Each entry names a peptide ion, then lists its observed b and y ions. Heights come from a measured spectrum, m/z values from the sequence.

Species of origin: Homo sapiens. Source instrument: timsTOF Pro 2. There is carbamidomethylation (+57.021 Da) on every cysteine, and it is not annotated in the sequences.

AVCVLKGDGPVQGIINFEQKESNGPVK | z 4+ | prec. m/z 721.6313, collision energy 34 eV
331.143	37	b3
400.255	60	y4
430.212	43	b4
450.734	75	b9 2+
499.260	83	b10 2+
543.296	30	b5
548.795	44	b11 2+
612.824	10	b12 2+
641.335	100	b13 2+
671.391	90	b6
688.844	75	y12 2+
697.877	93	b14 2+
730.373	50	y7
745.386	86	y13 2+
801.928	64	y14 2+
830.439	75	y15 2+
843.439	57	b8
858.468	48	y8
894.468	90	y16 2+
900.461	63	b9
944.002	72	y17 2+
986.527	41	y9
1013.525	64	b19 2+
1078.553	37	y20 2+
1096.582	45	b11
1115.569	26	y10
1262.638	31	y11

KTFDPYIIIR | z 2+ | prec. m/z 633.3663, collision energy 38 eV
288.203	58	y2
492.245	64	b4
677.434	42	y5
774.487	100	y6
865.445	53	b7
889.514	32	y7
978.529	24	b8
1036.583	98	y8
1091.614	25	b9
1137.630	47	y9

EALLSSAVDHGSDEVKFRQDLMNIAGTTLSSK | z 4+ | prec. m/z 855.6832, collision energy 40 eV
201.087	29	b2
268.158	40	y5 2+
314.171	72	b3
321.177	35	y3
427.255	38	b4
434.261	40	y4
439.253	43	y9 2+
496.275	47	y10 2+
514.287	42	b5
535.309	29	y5
561.795	61	y11 2+
601.319	36	b6
618.337	35	y12 2+
636.356	49	y6
641.799	53	b13 2+
672.356	24	b7
693.378	82	y7
764.415	100	y8
771.425	24	b8
877.499	26	y9
886.452	44	b9
891.464	60	y16 2+
955.512	42	y17 2+
971.487	45	b18 2+
991.542	62	y10
1023.511	48	b10
1035.516	39	b19 2+
1069.567	31	y19 2+
1122.582	13	y11
1149.572	56	b21 2+
1167.564	23	b12
1199.108	39	y22 2+
1235.666	37	y12
1267.637	6	y23 2+
1282.591	7	b13
1325.151	79	y24 2+
1328.655	45	b24 2+
1364.174	27	b25 2+
1493.732	23	b28 2+

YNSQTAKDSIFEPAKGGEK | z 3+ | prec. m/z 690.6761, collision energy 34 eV
278.114	55	b2
408.217	73	y8 2+
481.751	100	y9 2+
581.809	68	y11 2+
594.252	77	b5
686.383	52	y7
692.823	81	b12 2+
703.370	83	y13 2+
815.426	67	y8
896.957	70	y17 2+
908.411	33	b8
962.458	45	b18 2+
962.494	90	y9
995.443	50	b9
1075.578	63	y10
1108.527	22	b10
1255.595	36	b11
1384.638	28	b12

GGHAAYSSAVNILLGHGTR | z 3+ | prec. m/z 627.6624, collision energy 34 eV
323.146	31	b4
333.188	32	y3
394.183	19	b5
401.678	29	b9 2+
470.247	19	y4
508.233	49	b11 2+
527.268	68	y5
540.320	21	y10 2+
557.247	21	b6
564.775	62	b12 2+
575.838	39	y11 2+
621.317	37	b13 2+
640.353	100	y6
644.279	21	b7
662.870	33	y13 2+
731.311	43	b8
744.402	27	y14 2+
753.437	44	y7
779.920	33	y15 2+
802.348	23	b9
815.439	54	y16 2+
866.521	21	y8
901.416	27	b10
980.564	44	y9
1015.459	26	b11
1079.632	4	y10
1128.543	19	b12
1150.669	28	y11
1241.627	9	b13
1324.733	32	y13